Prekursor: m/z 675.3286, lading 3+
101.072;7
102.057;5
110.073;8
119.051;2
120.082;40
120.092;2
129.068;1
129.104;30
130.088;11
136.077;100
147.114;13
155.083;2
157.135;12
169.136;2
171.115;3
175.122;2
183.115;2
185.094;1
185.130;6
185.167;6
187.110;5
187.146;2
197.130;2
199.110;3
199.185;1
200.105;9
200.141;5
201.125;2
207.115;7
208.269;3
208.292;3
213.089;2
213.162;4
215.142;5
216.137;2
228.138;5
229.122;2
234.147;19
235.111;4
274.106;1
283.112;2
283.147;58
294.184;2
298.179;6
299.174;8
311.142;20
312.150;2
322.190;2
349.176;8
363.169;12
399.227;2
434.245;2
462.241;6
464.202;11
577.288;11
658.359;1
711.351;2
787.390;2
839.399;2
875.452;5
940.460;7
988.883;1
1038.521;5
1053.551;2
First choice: (ac)-FKSN(deam)RYFYAQVIDDSK (85%); (ac)-FKSNRYFYAQVIDDSK as its M+1 isotope (15%)
Monoisotopic mass: 2022.9687 Da
Precursor mass error: -2.3 ppm
Share of listed intensity explained: 80%
Stretches of unproven order: F1-F7, A9-V11
Ions assigned (first sequence): imm(Q) 101.072, imm(F) 120.082, y1-18 129.104, y1-17 130.088, imm(Y) 136.077, y1 147.114, int VI-28 185.167, int AQ 200.105, int QV-28 200.141, int ID-28 201.125, int YA-28 207.115, int VI 213.162, y2-18 216.137, int QV 228.138, int ID 229.122, y2 234.147, int YA 235.111, int YF-28 283.147, int AQV 299.174, int YF 311.142, int YF iso1 312.150, y3 349.176, int YAQ 363.169, int YAQV 462.241, y4 464.202, y5 577.288, y7-17 787.390, y8 875.452, y9 1038.521

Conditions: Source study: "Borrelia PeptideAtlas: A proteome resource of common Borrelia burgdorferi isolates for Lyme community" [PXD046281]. Sample: Borreliella burgdorferi. Experimental condition: strain: B31; time: stationary phase; method: Q Exactive.